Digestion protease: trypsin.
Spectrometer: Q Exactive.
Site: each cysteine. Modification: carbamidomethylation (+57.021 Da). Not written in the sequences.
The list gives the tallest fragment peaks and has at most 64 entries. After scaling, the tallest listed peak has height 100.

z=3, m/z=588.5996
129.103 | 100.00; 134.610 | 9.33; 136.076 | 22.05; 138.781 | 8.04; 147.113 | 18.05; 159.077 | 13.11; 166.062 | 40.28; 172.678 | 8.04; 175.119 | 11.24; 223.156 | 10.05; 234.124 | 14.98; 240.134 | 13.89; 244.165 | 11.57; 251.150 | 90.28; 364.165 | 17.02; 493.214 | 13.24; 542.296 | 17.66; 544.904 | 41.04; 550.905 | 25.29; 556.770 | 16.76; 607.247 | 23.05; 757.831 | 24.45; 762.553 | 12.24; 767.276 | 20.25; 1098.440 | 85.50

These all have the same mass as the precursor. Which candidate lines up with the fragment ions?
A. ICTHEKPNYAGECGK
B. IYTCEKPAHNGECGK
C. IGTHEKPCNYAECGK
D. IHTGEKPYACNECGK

The answer is D.

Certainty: 0.99
Peak identities:
ion	m/z
y1-H2O	129.103
b2	251.150
y9	1098.440
y14 3+	550.905
y5	607.247
immonium Y	136.076
y6	767.276
y1	147.113
y3	364.165
y4	493.214
internal-TG	159.077
a2	223.156